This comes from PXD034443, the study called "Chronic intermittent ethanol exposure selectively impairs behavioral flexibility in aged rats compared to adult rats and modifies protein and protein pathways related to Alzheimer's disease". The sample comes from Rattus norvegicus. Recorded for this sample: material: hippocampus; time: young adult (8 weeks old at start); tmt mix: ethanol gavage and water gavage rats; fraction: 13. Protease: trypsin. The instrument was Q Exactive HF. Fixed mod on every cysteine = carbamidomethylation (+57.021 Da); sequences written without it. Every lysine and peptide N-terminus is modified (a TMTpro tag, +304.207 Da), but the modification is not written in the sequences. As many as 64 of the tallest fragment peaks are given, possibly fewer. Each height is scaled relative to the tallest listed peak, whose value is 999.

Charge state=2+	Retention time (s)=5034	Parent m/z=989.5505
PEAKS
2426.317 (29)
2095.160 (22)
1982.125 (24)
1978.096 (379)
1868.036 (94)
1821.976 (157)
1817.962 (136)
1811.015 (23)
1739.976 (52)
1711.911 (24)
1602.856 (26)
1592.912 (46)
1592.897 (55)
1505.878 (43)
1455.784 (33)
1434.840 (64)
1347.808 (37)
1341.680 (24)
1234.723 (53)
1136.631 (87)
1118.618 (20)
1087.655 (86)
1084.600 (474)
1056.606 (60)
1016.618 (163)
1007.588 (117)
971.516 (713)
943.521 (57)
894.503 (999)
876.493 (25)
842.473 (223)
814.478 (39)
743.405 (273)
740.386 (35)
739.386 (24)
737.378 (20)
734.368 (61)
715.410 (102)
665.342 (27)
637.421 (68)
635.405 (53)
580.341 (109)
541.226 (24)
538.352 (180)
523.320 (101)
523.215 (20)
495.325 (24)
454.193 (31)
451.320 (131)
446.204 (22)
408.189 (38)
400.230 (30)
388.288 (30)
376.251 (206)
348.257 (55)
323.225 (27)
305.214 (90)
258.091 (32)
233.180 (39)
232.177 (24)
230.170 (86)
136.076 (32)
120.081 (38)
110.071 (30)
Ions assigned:
- y1+, 451.320
- y2+, 538.352
- y3+, 637.421
- y5+, 894.503
- y6+, 1007.588
- y7+, 1136.631
- y10+, 1455.784
- y11+, 1602.856
- b1+, 376.251
- b2+, 523.320
- b3+, 580.341
- b4+, 743.405
- b5+, 842.473
- b6+, 971.516
- b7+, 1084.600
- b9+, 1341.680
- y5-H2O+, 876.493
- y7-H2O+, 1118.618
- a1+, 348.257
- a2+, 495.325
- a4+, 715.410
- a5+, 814.478
- a6+, 943.521
- a7+, 1056.606
- precursor+, 1978.096
- internal PC, 258.091
- imm(F), 120.081
- imm(Y), 136.076
- cleaved tag, 305.214
Interpretation: AFGYVEIPCVSK, 99%
Mods: only the fixed ones; Calculated mass: 1977.0891 Da; Matched intensity: 73%; Species: Rattus norvegicus; Residues the ladder does not order: P8-C9